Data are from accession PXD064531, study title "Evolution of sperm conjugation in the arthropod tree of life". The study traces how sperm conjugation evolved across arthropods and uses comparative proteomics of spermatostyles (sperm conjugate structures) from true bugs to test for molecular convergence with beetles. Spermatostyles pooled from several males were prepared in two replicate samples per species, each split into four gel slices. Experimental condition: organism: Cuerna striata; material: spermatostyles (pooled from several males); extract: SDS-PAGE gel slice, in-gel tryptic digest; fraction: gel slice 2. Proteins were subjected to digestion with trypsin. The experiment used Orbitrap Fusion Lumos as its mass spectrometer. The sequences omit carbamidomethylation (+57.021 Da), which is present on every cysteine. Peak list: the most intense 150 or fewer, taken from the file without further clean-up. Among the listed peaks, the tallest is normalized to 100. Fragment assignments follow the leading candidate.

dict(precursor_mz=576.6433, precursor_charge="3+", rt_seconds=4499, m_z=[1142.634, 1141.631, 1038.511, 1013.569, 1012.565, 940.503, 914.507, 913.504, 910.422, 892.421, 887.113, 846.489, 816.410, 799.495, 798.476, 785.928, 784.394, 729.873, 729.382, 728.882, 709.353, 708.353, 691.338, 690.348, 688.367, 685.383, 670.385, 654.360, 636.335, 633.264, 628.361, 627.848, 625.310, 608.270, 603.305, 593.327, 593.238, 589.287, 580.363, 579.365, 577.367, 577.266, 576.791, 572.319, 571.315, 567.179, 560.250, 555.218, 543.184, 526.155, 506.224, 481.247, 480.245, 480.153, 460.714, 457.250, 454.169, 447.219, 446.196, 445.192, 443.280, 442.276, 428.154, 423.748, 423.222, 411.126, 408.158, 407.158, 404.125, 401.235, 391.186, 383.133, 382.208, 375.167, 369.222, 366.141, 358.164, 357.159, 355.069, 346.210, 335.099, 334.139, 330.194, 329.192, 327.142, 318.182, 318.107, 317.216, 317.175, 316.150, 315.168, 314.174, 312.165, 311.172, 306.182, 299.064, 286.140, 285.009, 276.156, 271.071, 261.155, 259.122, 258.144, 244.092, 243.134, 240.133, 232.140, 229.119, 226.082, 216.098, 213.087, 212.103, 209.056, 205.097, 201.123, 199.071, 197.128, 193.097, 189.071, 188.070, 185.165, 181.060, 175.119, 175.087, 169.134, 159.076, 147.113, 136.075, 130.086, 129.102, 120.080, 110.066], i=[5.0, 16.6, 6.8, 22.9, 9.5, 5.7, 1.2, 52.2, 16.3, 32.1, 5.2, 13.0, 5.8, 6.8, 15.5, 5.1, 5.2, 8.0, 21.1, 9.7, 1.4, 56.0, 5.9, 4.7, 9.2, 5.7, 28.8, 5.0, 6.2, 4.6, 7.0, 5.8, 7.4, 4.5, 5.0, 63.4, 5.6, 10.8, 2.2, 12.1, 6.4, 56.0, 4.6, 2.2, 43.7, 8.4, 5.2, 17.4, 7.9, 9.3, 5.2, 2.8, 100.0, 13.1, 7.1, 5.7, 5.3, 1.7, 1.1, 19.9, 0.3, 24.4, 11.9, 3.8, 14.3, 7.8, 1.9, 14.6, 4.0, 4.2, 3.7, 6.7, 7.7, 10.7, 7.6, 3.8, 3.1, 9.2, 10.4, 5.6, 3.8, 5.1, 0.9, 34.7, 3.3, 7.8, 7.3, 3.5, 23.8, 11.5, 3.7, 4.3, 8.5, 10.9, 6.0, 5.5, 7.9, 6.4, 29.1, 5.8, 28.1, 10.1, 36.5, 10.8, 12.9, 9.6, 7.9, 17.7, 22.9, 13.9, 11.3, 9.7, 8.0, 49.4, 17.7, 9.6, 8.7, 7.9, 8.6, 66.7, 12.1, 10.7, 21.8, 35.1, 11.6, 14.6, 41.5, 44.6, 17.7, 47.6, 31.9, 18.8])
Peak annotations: 175.119 = y1 +R; 232.140 = y2 +G; 329.192 = y3 +P; 442.276 = y4 +I; 571.315 = y5 +E; 670.385 = y6 +V; 798.476 = y7 +K; 913.504 = y8 +D; 457.250 = y8^2; 1012.565 = y9 +V; 1141.631 = y10 +E; 627.848 = y11^2 +I; 728.882 = y13^2 +SD; 159.076 = b2 +SA; 312.165 = y3-NH3; 330.194 = y3 isotope; 443.280 = y4 isotope; 572.319 = y5 isotope; 914.507 = y8 isotope; 1142.634 = y10 isotope
Proposed sequence: SAISDIEVDKVEIPGR (prob. 0.99)
Modifications: none
Formula: C74H126N20O27
Intensity explained: 17%
Cleavages seen: 13 of 15
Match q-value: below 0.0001
Source protein: valine--tRNA ligase (g.12209, A0A1B6FU83)
Residues: 28-43
Precursor neutral mass: 1726.908 Da
Order not fixed by the main ion series: S1-A2, S4-D5